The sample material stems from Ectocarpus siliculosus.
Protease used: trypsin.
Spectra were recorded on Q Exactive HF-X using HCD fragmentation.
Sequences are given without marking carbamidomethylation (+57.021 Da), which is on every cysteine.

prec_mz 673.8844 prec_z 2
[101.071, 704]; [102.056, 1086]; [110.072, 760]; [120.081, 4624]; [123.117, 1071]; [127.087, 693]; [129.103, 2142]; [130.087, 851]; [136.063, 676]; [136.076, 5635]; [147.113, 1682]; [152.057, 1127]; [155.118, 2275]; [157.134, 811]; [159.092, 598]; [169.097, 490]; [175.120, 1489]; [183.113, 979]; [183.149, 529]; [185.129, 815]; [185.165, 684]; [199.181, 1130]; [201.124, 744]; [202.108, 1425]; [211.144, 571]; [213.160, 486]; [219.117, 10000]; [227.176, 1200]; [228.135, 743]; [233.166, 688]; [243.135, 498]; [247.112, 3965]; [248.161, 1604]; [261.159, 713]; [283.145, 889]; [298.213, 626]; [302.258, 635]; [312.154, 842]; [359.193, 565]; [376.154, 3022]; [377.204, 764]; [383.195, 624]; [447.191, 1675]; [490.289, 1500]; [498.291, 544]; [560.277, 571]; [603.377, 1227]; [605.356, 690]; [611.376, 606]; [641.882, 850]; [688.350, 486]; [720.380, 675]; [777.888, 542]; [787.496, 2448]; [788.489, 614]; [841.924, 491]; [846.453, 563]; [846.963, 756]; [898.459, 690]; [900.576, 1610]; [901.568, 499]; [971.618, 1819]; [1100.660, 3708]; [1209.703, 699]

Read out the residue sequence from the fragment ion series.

The precursor is at m/z 673.8844, its charge is 2+, and its neutral mass is 1345.754 Da.

y-ion series, C-terminus onward, starting at 19.018 (water plus a proton):
y1 147.113: +128.095 = K
y2 248.161: +101.048 = T
y3 377.204: +129.043 = E
y4 490.289: +113.085 = L/I
y5 603.377: +113.088 = L/I
y7 787.496: +184.119 = perhaps A + L/I (order unknown)
y8 900.576: +113.080 = L/I
y9 971.618: +71.042 = A
y10 1100.660: +129.042 = E
Taking the last y ion from MH+ leaves 246.10 = perhaps M(+15.99) + V (order unknown)

The b-ion series, read from the N-terminus, with a start of 1.007 (one proton):
b2 247.112: +246.105 = perhaps M(+15.99) + V (order unknown)
b3 376.154: +129.042 = E
b4 447.191: +71.037 = A
b5 560.277: +113.086 = L/I

These steps get as far as [gap 246.105]EAL[gap 184.119]LLETK, leaving the gaps open. L is written for L/I.

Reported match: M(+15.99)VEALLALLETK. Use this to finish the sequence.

- M(+15.99)V: calculated 246.104, observed 246.105
- LA: calculated 184.121, observed 184.119
Its calculated mass is 1345.753 Da, and the precursor gives 1345.754.

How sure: high, 99%
What each peak is: 147.113 -> y1 | 248.161 -> y2 | 377.204 -> y3 | 490.289 -> y4 | 603.377 -> y5 | 787.496 -> y7 | 900.576 -> y8 | 971.618 -> y9 | 1100.660 -> y10 | 247.112 -> b2 | 376.154 -> b3 | 447.191 -> b4 | 560.277 -> b5 | 129.103 -> y1-H2O | 130.087 -> y1-NH3 | 359.193 -> y3-H2O | 183.113 -> b2-CH4SO | 312.154 -> b3-CH4SO | 383.195 -> b4-CH4SO | 219.117 -> a2 | 641.882 -> prec-CH4SO 2+ | 157.134 -> int. AL-CO | 185.129 -> int. AL | 199.181 -> int. LL-CO | 227.176 -> int. LL | 243.135 -> int. LE | 298.213 -> int. ALL | 102.056 -> imm E